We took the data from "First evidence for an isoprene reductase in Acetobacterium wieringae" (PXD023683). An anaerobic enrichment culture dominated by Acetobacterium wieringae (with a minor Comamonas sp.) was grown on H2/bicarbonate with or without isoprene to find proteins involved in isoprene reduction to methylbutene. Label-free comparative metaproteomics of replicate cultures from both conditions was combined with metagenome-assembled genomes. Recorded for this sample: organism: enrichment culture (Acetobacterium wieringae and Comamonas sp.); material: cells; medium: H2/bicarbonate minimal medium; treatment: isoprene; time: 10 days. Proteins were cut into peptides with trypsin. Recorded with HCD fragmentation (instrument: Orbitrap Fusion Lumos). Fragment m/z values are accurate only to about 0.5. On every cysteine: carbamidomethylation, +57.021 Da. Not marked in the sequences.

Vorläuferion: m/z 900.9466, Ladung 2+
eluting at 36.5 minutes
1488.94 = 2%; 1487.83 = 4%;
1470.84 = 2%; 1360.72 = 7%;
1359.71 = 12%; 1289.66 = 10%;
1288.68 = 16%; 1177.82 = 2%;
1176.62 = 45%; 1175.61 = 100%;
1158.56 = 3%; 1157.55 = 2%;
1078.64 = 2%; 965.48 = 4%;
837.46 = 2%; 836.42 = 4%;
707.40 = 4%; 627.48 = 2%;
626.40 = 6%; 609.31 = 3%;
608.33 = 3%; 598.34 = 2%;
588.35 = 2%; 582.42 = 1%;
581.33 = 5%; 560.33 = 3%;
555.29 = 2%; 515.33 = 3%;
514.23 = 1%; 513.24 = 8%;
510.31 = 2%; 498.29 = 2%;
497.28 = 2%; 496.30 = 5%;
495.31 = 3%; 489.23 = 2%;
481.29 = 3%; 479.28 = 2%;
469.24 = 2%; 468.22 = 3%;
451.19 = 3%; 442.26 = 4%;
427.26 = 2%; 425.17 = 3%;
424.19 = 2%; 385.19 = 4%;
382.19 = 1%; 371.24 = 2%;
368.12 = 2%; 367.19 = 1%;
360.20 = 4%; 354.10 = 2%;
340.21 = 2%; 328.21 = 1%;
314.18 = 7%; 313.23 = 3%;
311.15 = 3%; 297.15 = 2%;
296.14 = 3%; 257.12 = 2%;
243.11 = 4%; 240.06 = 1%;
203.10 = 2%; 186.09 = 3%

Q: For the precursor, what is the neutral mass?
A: Neutral mass = 2 × (m/z − 1.00728) = 1799.879 Da.

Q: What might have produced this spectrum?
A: {"AGGQQALPLEEFAEQGR": 0.99}

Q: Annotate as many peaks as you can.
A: 186.09 is b(3) | 296.14 is b(4)-H2O | 314.18 is b(4) | 360.20 is y(3) | 424.19 is b(5)-H2O | 425.17 is b(5)-NH3 | 442.26 is b(5) | 489.23 is y(4) | 495.31 is b(6)-H2O | 496.30 is b(6)-NH3 | 497.28 is b(6)-NH3 isotope | 513.24 is b(6) | 514.23 is b(6) isotope | 560.33 is y(5) | 588.35 is y(10) 2+ | 608.33 is b(7)-H2O | 609.31 is b(7)-NH3 | 626.40 is b(7) | 627.48 is b(7) isotope | 707.40 is y(6) | 1078.64 is y(9) | 1157.55 is y(10)-H2O | 1158.56 is y(10)-NH3 | 1175.61 is y(10) | 1176.62 is y(10) isotope | 1288.68 is y(11) | 1289.66 is y(11) isotope | 1359.71 is y(12) | 1360.72 is y(12) isotope | 1470.84 is y(13)-NH3 | 1487.83 is y(13) | 1488.94 is y(13) isotope